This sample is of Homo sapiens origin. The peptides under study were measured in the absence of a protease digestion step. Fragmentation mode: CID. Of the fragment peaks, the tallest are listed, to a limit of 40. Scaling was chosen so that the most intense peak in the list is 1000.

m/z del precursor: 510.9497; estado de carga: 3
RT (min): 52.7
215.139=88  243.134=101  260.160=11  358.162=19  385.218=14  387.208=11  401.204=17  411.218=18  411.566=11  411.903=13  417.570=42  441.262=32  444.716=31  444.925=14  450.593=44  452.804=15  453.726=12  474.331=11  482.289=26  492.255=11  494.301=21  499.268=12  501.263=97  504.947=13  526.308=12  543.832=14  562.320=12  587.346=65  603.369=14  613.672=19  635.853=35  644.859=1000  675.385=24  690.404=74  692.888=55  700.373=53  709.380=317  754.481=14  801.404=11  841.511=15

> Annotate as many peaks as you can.
y2 = 260.160; y9²⁺ = 494.301; y10²⁺ = 543.832; y11²⁺ = 587.346; y12²⁺ = 644.859; y13²⁺ = 709.380; b2 = 243.134; b3 = 358.162; b13²⁺ = 692.888; y12-H2O²⁺ = 635.853; y13-H2O²⁺ = 700.373; a2 = 215.139; p-H2O³⁺ = 504.947

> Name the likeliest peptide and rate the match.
{"LEDSVSPKKSTVLQ": "99%"}

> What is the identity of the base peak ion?
The ion y12²⁺ accounts for m/z 644.859: the last 12 residues (DSVSPKKSTVLQ), charge 2+.

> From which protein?
Talin-1 (TLN1, Q9Y490), residues 420 to 433.